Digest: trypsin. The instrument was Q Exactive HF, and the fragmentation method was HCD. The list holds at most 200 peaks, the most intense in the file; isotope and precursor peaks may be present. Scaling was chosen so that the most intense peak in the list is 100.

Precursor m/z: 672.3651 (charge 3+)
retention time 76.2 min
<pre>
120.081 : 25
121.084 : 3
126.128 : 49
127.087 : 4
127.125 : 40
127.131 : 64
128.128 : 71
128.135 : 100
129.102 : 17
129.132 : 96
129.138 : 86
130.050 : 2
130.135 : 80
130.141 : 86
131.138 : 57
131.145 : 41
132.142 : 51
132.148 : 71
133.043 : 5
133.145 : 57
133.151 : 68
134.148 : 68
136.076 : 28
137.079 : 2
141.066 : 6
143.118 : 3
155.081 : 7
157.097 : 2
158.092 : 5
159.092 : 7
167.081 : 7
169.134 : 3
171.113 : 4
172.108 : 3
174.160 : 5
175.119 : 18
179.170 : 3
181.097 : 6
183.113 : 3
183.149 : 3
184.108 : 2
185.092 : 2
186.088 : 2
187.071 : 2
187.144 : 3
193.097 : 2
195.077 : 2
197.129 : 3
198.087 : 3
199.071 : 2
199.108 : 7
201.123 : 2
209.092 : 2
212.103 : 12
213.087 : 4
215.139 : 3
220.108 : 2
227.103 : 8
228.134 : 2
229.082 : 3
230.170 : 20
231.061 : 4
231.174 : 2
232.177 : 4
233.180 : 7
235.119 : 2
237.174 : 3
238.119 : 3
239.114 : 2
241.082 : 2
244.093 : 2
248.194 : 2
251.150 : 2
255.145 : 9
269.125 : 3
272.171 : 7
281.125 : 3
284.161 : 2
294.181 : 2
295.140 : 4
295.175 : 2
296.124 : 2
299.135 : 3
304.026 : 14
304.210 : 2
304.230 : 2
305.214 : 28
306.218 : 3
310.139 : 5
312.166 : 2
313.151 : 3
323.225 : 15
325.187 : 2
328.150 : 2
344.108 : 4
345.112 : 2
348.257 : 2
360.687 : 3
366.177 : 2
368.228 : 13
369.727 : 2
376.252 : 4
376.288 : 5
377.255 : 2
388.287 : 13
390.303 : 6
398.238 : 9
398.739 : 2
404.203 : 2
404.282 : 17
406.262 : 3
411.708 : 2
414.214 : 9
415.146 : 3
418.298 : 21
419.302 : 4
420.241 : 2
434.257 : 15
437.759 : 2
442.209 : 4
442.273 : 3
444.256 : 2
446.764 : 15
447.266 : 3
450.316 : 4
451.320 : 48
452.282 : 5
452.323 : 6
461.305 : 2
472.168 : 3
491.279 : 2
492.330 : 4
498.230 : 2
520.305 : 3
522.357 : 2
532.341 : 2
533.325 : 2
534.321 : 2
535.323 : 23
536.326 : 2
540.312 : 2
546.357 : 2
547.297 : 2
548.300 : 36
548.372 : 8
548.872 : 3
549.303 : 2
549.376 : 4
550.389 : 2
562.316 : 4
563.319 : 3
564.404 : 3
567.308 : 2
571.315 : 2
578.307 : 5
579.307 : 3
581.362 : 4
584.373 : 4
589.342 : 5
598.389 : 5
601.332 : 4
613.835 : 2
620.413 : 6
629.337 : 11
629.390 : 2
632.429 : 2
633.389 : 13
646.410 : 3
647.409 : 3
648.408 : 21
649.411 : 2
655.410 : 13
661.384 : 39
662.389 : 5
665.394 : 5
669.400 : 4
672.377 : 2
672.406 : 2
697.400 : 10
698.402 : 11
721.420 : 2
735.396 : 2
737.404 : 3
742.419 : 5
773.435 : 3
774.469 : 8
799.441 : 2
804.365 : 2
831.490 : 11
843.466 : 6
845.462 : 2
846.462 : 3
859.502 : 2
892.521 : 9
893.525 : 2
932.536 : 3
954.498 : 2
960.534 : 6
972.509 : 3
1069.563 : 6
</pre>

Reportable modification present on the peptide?
Yep: a TMTpro tag on the N-terminus.

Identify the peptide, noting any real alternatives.
(tmtpro)-VMLPNSPETLGQATPR (fairly high)

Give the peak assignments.
- reporter ion, 126.13
- reporter ion, 127.13
- reporter ion, 127.13
- reporter ion, 128.13
- reporter ion, 128.14
- reporter ion, 129.13
- reporter ion, 129.14
- reporter ion, 130.14
- reporter ion, 130.14
- reporter ion, 131.14
- reporter ion, 131.15
- reporter ion, 132.14
- reporter ion, 132.15
- reporter ion, 133.15
- reporter ion, 133.15
- reporter ion, 134.15
- y1-NH3+, 158.09
- y1+, 175.12
- y2-NH3+, 255.15
- y2+, 272.17
- intact tag, 305.21
- intact tag isotope, 306.22
- a1+, 376.29
- b1+, 404.28
- y4+, 444.26
- b2+, 535.32
- b2+ isotope, 536.33
- a3+, 620.41
- y6+, 629.34
- b3+, 648.41
- b3+ isotope, 649.41
- y7+, 742.42
- y8+, 843.47
- b5+, 859.50
- y9-H2O+, 954.50
- y9+, 972.51
- y10+, 1069.56

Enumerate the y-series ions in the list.
y1, y2, y4, y6, y7, y8, y9 and y10.

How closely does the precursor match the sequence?
theoretical_mz=672.3687; error=-5.3 ppm.